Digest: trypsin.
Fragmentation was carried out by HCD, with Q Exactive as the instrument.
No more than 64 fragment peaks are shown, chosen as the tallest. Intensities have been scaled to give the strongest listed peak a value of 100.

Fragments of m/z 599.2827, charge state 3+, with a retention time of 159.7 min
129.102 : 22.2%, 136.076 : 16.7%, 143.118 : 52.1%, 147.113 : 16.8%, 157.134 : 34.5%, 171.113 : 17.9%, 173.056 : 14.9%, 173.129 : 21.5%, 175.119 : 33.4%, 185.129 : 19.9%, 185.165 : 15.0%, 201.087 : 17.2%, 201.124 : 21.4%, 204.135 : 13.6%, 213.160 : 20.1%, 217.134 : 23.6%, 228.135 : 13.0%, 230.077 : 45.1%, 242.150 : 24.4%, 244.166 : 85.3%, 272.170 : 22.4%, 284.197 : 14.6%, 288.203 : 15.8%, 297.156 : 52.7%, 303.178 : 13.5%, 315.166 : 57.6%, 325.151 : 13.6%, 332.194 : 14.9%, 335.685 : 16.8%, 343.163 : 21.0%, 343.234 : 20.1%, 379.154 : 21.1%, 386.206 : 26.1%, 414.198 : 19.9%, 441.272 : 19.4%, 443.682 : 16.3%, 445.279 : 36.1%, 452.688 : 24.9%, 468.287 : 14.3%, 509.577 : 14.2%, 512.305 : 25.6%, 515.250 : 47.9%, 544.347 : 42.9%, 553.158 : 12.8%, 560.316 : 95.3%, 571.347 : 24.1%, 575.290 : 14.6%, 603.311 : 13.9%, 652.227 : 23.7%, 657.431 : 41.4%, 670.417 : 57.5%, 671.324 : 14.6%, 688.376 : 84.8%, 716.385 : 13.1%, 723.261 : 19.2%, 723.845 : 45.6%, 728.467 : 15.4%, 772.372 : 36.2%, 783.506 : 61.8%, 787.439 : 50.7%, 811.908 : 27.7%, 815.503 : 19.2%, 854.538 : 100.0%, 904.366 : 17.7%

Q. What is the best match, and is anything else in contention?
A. C[Carbamidomethyl]TC[Carbamidomethyl]MVAEESAIVLQGK
Confidence: confident, 99%
Not ruled out: none found

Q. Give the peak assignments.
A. 147.113 [y1]; 204.135 [y2]; 332.194 [y3]; 445.279 [y4]; 544.347 [y5]; 657.431 [y6]; 728.467 [y7]; 815.503 [y8]; 553.158 [b4]; 652.227 [b5]; 723.261 [b6]; 129.102 [y1-H2O]; 315.166 [y3-NH3]
Apparently also in the isolation window: GDGLALVEVVPK (2+), giving 173.056 [b2]; 230.077 [b3]; 244.166 [y2]; 343.163 [b4]; 343.234 [y3]; 414.198 [b5]; 571.347 [y5]; 670.417 [y6]; 854.538 [y8]